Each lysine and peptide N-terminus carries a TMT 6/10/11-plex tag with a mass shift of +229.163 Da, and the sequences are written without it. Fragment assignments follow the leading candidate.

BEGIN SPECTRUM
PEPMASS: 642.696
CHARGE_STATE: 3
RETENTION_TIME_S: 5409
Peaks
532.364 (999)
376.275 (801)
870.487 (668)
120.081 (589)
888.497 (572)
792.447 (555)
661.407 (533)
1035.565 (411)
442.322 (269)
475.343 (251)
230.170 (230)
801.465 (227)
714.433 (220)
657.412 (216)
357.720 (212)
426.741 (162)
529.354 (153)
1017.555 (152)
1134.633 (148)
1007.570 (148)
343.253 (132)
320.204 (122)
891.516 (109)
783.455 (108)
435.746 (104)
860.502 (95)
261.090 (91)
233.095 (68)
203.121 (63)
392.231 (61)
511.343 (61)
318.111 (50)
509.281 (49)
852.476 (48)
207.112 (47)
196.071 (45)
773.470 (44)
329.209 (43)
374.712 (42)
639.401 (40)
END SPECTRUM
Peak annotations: y(1) +K at 376.275 | y(2) +V at 475.343 | y(3) +G at 532.364 | y(4) +E at 661.407 | y(5) +M at 792.447 | y(6) +V at 891.516 | b(1) +L at 343.253 | b(2) +V at 442.322 | b(3) +S at 529.354 | b(4) +Q at 657.412 | b(5) +G at 714.433 | b(6) +S at 801.465 | b(7) +S at 888.497 | b(8) +F at 1035.565 | b(9) +V at 1134.633 | b(3)-H2O at 511.343 | b(4)-H2O at 639.401 | b(6)-H2O at 783.455 | b(7)-H2O at 870.487 | b(8)-H2O at 1017.555 | a(6) at 773.470 | a(7) at 860.502 | a(8) at 1007.570 | ME-CO internal at 233.095 | ME internal at 261.090 | MEG internal at 318.111 | imm F at 120.081 | intact tag at 230.170
Leading candidate: LVSQGSSFVMEGVK
Certainty: 0.99
Mods: only the fixed ones; Formula: C80[13C]8H146N18[15N]2O25S; Theoretical neutral mass: 1925.0698 Da; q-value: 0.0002; Protein: Protein sly1 homolog (Slh, Q24179); Residues: 509-522; Species: Drosophila melanogaster

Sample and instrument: The sample was sourced from Drosophila melanogaster. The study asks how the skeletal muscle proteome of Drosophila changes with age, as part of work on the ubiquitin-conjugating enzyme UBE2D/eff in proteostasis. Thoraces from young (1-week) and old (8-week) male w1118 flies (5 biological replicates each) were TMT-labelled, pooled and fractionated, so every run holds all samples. The sample: run type: fraction series; strain: w1118; material: thorax (skeletal muscle), male; mixed conditions: age 1 week and 8 weeks; fraction: 2. Proteolytic enzyme: trypsin. Fragmentation by HCD; spectra measured on Orbitrap Fusion.